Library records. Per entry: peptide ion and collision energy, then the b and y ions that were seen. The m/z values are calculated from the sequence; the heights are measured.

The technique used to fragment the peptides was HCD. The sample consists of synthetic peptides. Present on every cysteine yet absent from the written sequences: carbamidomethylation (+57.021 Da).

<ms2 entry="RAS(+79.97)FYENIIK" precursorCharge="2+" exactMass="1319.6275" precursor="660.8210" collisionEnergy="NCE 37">
<mz>147.113 228.146 260.197 353.141 373.281 395.144 417.663 487.324 531.226 542.212 616.366 705.276 834.318 926.498 948.361 1061.445 1174.529</mz>
<RelativeIntensity>85 31 56 1 5 3 2 8 1 7 2 29 46 2 100 19 2</RelativeIntensity>
<assignment>"y1+" "b2+" "y2+" "b5++" "y3+" "b3+" "b6++" "y4+" "b8++" "b4+" "y5+" "b5+" "b6+" "y7+" "b7+" "b8+" "b9+"</assignment>
</ms2>

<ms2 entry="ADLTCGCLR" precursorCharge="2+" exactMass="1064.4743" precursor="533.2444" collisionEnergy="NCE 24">
<mz>175.119 187.071 288.203 300.155 333.147 383.670 401.203 440.212 448.234 497.726 505.255 561.234 665.286 766.333 778.286 879.418 891.370 994.444</mz>
<RelativeIntensity>7 12 3 21 4 21 22 40 4 4 41 4 100 87 1 16 2 3</RelativeIntensity>
<assignment>"y1+" "b2+" "y2+" "b3+" "y5++" "y6++" "b4+" "y7++" "y3+" "y8++" "y4+" "b5+" "y5+" "y6+" "b7+" "y7+" "b8+" "y8+"</assignment>
</ms2>

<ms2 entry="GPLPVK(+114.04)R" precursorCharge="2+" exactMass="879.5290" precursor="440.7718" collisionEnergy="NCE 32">
<mz>155.081 175.119 268.166 307.193 417.257 516.325 613.378 726.462</mz>
<RelativeIntensity>50 5 5 16 4 6 100 13</RelativeIntensity>
<assignment>"b2+" "y1+" "b3+" "y4++" "y2+" "y3+" "y4+" "y5+"</assignment>
</ms2>

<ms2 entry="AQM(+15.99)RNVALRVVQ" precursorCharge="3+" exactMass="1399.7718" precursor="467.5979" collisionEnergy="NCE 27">
<mz>147.076 200.103 246.145 309.145 358.679 394.198 501.314 527.828 528.790 578.324 601.345 614.398 617.282 627.859 665.375 685.436 716.351 787.388</mz>
<RelativeIntensity>35 24 5 16 36 6 14 8 8 22 89 79 22 67 17 100 8 6</RelativeIntensity>
<assignment>"y1+" "b2+" "y2+" "b5++" "b6++" "b7++" "y4+" "y9++" "b9++" "b10++" "y10++" "y5+" "b5+" "b11++" "y11++" "y6+" "b6+" "b7+"</assignment>
</ms2>

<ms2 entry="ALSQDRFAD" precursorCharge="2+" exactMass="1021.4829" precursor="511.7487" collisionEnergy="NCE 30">
<mz>134.045 185.128 205.082 272.160 376.172 419.688 476.230 508.251 623.278 671.347 751.337 818.416 838.369 889.453 951.453</mz>
<RelativeIntensity>6 25 5 4 2 6 2 6 19 3 15 4 100 3 3</RelativeIntensity>
<assignment>"y1+" "b2+" "y2+" "b3+" "y6++" "y7++" "y8++" "y4+" "y5+" "b6+" "y6+" "b7+" "y7+" "b8+" "y8+"</assignment>
</ms2>

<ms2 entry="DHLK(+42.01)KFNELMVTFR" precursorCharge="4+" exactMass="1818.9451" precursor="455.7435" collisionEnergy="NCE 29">
<mz>175.119 212.121 253.093 261.655 322.187 366.177 423.235 463.248 522.303 527.769 584.311 649.832 653.344 1054.532</mz>
<RelativeIntensity>22 7 20 4 23 12 100 9 78 63 35 3 32 3</RelativeIntensity>
<assignment>"y1+" "y3++" "b2+" "y4++" "y2+" "b3+" "y3+" "b7++" "y4+" "b8++" "b9++" "b10++" "y5+" "b8+"</assignment>
</ms2>

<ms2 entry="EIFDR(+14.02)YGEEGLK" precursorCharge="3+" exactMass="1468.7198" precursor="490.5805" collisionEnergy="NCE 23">
<mz>147.113 243.134 317.218 446.261 483.256 540.770 575.304 614.304 632.325 670.846 795.388</mz>
<RelativeIntensity>2 2 2 4 12 59 3 100 9 2 2</RelativeIntensity>
<assignment>"y1+" "b2+" "y3+" "y4+" "y8++" "y9++" "y5+" "y10++" "y6+" "y11++" "y7+"</assignment>
</ms2>

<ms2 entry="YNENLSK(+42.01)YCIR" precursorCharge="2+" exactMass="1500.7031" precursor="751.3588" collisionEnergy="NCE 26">
<mz>175.119 278.114 288.203 407.156 448.234 521.199 611.297 634.283 669.827 781.403 868.435 981.519 1054.484 1095.562 1224.604</mz>
<RelativeIntensity>16 32 6 14 21 8 37 12 2 28 100 30 2 35 38</RelativeIntensity>
<assignment>"y1+" "b2+" "y2+" "b3+" "y3+" "b4+" "y4+" "b5+" "y10++" "y5+" "y6+" "y7+" "b8+" "y8+" "y9+"</assignment>
</ms2>